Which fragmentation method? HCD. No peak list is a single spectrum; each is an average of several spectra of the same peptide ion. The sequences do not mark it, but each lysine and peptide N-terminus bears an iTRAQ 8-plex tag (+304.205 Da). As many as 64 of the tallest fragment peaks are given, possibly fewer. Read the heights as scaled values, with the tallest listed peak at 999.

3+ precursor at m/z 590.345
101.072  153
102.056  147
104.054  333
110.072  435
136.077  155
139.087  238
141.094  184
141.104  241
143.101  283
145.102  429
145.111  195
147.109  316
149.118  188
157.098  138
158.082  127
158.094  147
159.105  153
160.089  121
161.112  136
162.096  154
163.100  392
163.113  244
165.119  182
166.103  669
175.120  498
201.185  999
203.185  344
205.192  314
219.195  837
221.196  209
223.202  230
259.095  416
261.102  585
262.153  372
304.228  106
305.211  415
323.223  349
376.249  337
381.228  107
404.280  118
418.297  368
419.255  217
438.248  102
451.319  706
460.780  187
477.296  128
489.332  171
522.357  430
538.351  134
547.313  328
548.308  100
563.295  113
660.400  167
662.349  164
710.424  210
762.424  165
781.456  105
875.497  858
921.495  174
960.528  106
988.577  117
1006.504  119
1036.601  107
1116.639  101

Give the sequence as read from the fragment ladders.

The 3+ precursor at m/z 590.345 corresponds to a neutral mass of 1768.013 Da.

From the C-terminus, the y series, with water plus one proton (19.018) as its origin:
y1 451.319: +432.301 = K(+304.21)
y2 522.357: +71.038 = A
y4 710.424: +188.067 = a gap that could be G + M, or S + T
y5 781.456: +71.032 = A
From: last y ion; to: whole peptide (MH+); difference: 987.56 = residues not identified by this step

Starting from a proton (1.007), the b series reads from the N-terminus:
b1 419.255: +418.248 = N with the terminal +304.21
b2 547.313: +128.058 = Q
b3 660.400: +113.087 = L/I
b(n) 875.497: +215.097 = a gap that could be N + T, or Q + S
b(n) 988.577: +113.080 = L/I
b(n) 1116.639: +128.062 = a gap that could be Q, or A + G
MH+ less water exceeds the last b ion by 634.37, corresponding to residues not identified by this step

Given the precursor mass, the b ion at 1116.639 and the y ion at 710.424 break bonds that are 57.04 apart: G
Given the precursor mass, the b ion at 1116.639 and the y ion at 522.357 break bonds that are 131.03 apart: M

What the steps support is NQL<gap 215.097>LAGMAK; they leave the rest open. Mass does not tell L from I, so L stands for either.

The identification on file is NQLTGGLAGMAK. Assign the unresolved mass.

TGG accounts for the 215.097 gap (calc. 215.091).
Calculated mass 1768.013 Da; observed 1768.013 Da.

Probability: 0.99
Peak annotations: 101.072 (immonium Q), 104.054 (immonium M), 305.211 (whole tag), 419.255 (b1), 451.319 (y1), 522.357 (y2), 547.313 (b2), 548.308 (b2 13C), 660.400 (b3), 710.424 (y4), 781.456 (y5), 875.497 (b6), 988.577 (b7), 1116.639 (b9)